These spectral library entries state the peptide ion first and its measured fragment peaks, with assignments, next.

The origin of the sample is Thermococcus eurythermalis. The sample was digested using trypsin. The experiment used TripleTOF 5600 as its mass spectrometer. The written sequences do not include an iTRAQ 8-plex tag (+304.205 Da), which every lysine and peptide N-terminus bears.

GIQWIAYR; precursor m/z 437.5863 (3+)
* 101.07 -> 4 = Q immonium
* 110.07 -> 2
* 112.09 -> 3 = R-NH3 immonium
* 130.06 -> 9
* 132.08 -> 9
* 136.07 -> 16 = Y immonium
* 139.08 -> 2
* 141.09 -> 2
* 141.10 -> 2
* 142.06 -> 2
* 143.10 -> 3
* 143.12 -> 3
* 145.11 -> 5
* 147.11 -> 4
* 149.11 -> 3
* 153.11 -> 5
* 158.09 -> 8 = y1-NH3
* 159.09 -> 38 = W immonium
* 163.10 -> 2
* 170.06 -> 2
* 175.12 -> 22 = y1
* 187.08 -> 3
* 200.14 -> 2
* 201.18 -> 4
* 203.18 -> 3
* 205.19 -> 2
* 206.09 -> 6
* 207.11 -> 12 = internal-AY-CO
* 227.15 -> 2
* 235.11 -> 5 = internal-AY
* 255.15 -> 5
* 269.14 -> 4
* 270.12 -> 6
* 272.18 -> 11 = internal-WI-CO
* 278.15 -> 2
* 287.15 -> 3
* 297.13 -> 2
* 298.12 -> 2
* 300.17 -> 4 = internal-WI
* 304.22 -> 3
* 305.21 -> 3
* 321.16 -> 14 = y2-NH3
* 338.19 -> 6 = y2
* 361.23 -> 5
* 362.23 -> 100 = b1
* 363.25 -> 2
* 371.21 -> 2 = internal-WIA
* 392.19 -> 7 = y3-NH3
* 409.22 -> 31 = y3
* 411.20 -> 2
* 447.32 -> 19 = a2
* 475.31 -> 18 = b2
* 492.34 -> 5
* 505.27 -> 2 = y4-NH3
* 522.30 -> 24 = y4
* 533.33 -> 2
* 575.38 -> 3 = a3
* 603.37 -> 14 = b3
* 708.38 -> 16 = y5
* 708.41 -> 4
* 819.40 -> 2
* 819.42 -> 4 = y6-NH3
* 819.45 -> 2
* 836.46 -> 2
How sure: 99%

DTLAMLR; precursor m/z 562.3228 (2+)
* 136.07 -> 4
* 141.10 -> 5
* 143.10 -> 6
* 145.09 -> 4
* 145.11 -> 4
* 147.10 -> 5
* 159.10 -> 5
* 160.09 -> 14
* 161.11 -> 4
* 162.09 -> 4
* 163.09 -> 18
* 163.11 -> 6
* 166.10 -> 4
* 175.12 -> 29 = y1
* 201.17 -> 6
* 201.18 -> 9
* 203.18 -> 6
* 205.19 -> 6
* 215.13 -> 4
* 217.14 -> 4
* 219.19 -> 7
* 259.09 -> 12
* 271.18 -> 4
* 305.21 -> 7
* 315.18 -> 7
* 376.25 -> 7
* 402.22 -> 6 = y3-NH3
* 420.24 -> 21 = b1
* 420.25 -> 6
* 451.31 -> 8
* 521.27 -> 8
* 572.33 -> 4
* 580.36 -> 6
* 603.36 -> 6 = y5
* 606.37 -> 5 = a3
* 634.37 -> 8 = b3
* 660.39 -> 5
* 687.37 -> 8
* 704.39 -> 4
* 704.42 -> 17 = y6
* 704.44 -> 11
* 705.41 -> 23 = b4
* 801.43 -> 6
* 819.39 -> 4
* 819.43 -> 30
* 819.46 -> 29
* 820.48 -> 6
* 836.43 -> 5
* 836.47 -> 8 = b5
* 901.44 -> 4
* 905.44 -> 6
* 957.52 -> 5
* 975.54 -> 11
* 977.51 -> 4
* 977.53 -> 13
* 977.56 -> 4
* 977.60 -> 4
* 979.54 -> 4
* 979.58 -> 4
* 980.56 -> 10
* 982.57 -> 4
* 983.54 -> 4
* 1105.64 -> 7
* 1123.64 -> 100 = prec
How sure: 99%

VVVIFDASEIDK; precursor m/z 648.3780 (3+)
* 130.06 -> 7
* 136.07 -> 10
* 139.08 -> 8
* 141.10 -> 7
* 143.10 -> 12
* 145.10 -> 10
* 147.11 -> 7
* 159.08 -> 8
* 160.08 -> 5
* 163.10 -> 7
* 166.10 -> 7
* 191.11 -> 7
* 201.18 -> 39
* 203.18 -> 10
* 205.19 -> 7
* 217.08 -> 6
* 217.09 -> 5
* 219.19 -> 22
* 219.20 -> 12
* 221.19 -> 7
* 229.11 -> 5
* 263.11 -> 11
* 304.23 -> 6
* 305.21 -> 19 = cleaved tag
* 376.19 -> 7
* 376.25 -> 6
* 376.29 -> 5 = a1
* 403.16 -> 5
* 403.27 -> 5
* 404.28 -> 45 = b1
* 404.29 -> 12
* 409.24 -> 6
* 418.28 -> 7
* 420.23 -> 5
* 434.25 -> 15
* 450.31 -> 5
* 451.31 -> 26
* 451.32 -> 30 = y1
* 475.35 -> 7 = a2
* 502.36 -> 6
* 503.34 -> 44
* 503.36 -> 19 = b2
* 505.23 -> 5
* 565.29 -> 10
* 566.34 -> 22 = y2
* 566.36 -> 17
* 568.33 -> 5
* 580.37 -> 14
* 602.41 -> 100 = b3
* 638.34 -> 6
* 678.37 -> 14
* 679.42 -> 9 = y3
* 679.45 -> 7
* 693.44 -> 8
* 715.48 -> 11
* 715.51 -> 20 = b4
* 791.47 -> 6
* 862.58 -> 7 = b5
* 895.50 -> 8 = y5
* 896.52 -> 5
* 906.49 -> 11
* 977.60 -> 18 = b6
* 1048.62 -> 7 = b7
* 1081.56 -> 5 = y7
How sure: 99%